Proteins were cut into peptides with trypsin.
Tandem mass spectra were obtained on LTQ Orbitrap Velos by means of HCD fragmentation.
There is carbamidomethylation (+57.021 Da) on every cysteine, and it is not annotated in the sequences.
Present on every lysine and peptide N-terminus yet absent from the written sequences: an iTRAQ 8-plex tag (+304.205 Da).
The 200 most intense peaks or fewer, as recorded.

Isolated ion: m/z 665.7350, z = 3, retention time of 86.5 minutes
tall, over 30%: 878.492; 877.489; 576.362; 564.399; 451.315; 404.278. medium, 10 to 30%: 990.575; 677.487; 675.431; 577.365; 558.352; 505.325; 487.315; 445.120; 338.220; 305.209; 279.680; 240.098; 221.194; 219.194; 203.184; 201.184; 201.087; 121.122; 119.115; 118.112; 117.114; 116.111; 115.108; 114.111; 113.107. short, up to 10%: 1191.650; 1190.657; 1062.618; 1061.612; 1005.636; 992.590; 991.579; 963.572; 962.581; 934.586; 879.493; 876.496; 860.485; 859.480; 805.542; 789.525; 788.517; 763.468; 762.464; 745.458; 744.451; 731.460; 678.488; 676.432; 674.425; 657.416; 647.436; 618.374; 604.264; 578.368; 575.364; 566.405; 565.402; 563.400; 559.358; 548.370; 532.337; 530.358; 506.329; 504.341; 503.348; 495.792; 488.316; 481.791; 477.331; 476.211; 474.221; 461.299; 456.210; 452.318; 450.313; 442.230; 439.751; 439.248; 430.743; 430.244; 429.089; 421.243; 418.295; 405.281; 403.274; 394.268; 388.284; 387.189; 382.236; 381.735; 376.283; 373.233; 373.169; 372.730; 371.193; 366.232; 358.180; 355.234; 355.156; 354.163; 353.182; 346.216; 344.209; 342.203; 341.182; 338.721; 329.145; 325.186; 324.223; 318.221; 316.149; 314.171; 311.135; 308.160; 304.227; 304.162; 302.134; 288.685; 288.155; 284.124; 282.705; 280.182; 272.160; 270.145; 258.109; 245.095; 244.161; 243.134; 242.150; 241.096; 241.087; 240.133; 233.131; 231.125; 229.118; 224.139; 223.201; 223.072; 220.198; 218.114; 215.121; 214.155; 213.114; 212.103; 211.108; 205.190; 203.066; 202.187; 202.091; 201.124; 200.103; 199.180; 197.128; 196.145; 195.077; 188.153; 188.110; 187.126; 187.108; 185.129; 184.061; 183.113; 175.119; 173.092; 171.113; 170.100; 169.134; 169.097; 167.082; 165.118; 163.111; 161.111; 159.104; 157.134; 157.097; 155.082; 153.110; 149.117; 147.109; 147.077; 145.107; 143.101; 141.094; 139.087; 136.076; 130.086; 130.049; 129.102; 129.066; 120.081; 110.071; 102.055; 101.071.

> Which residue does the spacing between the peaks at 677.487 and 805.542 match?
The residue matching the gap of 128.055 is glutamine (Q), residue mass 128.059.

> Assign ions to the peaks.
y1 = 451.32; y2 = 564.40; y2++ = 282.71; y3 = 677.49; y4 = 805.54; y4++ = 403.27; y5 = 934.59; b1 = 404.28; b2 = 505.33; b3 = 576.36; b4 = 675.43; b5 = 762.46; b6 = 877.49; b7 = 990.58; b8 = 1061.61; b9 = 1190.66; y4-NH3 = 788.52; b2-H2O = 487.32; b3-H2O = 558.35; b4-H2O = 657.42; b5-H2O = 744.45; b6-H2O = 859.48; a1 = 376.28; a2 = 477.33; a3 = 548.37; a4 = 647.44; a7 = 962.58; internal TA-H2O = 155.08; internal IA-CO = 157.13; internal VS-H2O = 169.10; internal AV = 171.11; internal TA = 173.09; internal IA = 185.13; internal VS = 187.11; internal AE = 201.09; internal DI-CO = 201.12; internal SD = 203.07; internal QL-CO = 214.16; internal DI = 229.12; internal EQ-H2O = 240.10; internal QL = 242.15; internal EQ = 258.11; internal TAV = 272.16; internal VSD-H2O = 284.12; internal VSD = 302.13; internal AEQ-H2O = 311.14; internal IAE = 314.17; internal SDI = 316.15; internal AEQ = 329.15; internal EQL-H2O = 353.18; internal QLL = 355.23; internal EQL = 371.19; internal AVSD = 373.17; internal SDIA = 387.19; internal IAEQ = 442.23; imm. Q = 101.07; imm. E = 102.06; intact tag = 305.21; reporter ion = 113.11; reporter ion = 114.11; reporter ion = 115.11; reporter ion = 116.11; reporter ion = 117.11; reporter ion = 118.11; reporter ion = 119.12; reporter ion = 121.12; internal AE M+1 = 202.09; b1 M+1 = 405.28; y1 M+1 = 452.32; b2-H2O M+1 = 488.32; b2 M+1 = 506.33; b3-H2O M+1 = 559.36; y2 M+1 = 565.40; y2 M+2 = 566.41; b3 M+1 = 577.37; b3 M+2 = 578.37; b4 M+1 = 676.43; y3 M+1 = 678.49; b5-H2O M+1 = 745.46; b5 M+1 = 763.47; y4-NH3 M+1 = 789.53; b6-H2O M+1 = 860.49; b6 M+1 = 878.49; b6 M+2 = 879.49; a7 M+1 = 963.57; b7 M+1 = 991.58; b7 M+2 = 992.59; b8 M+1 = 1062.62; b9 M+1 = 1191.65

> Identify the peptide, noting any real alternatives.
1. VTAVSDIAEQLLK: very strong

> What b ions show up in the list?
b1, b2, b3, b4, b5, b6, b7, b8 and b9.

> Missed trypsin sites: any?
No missed cleavages.

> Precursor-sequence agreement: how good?
Theory gives m/z 665.7364; the error is then -2.1 ppm.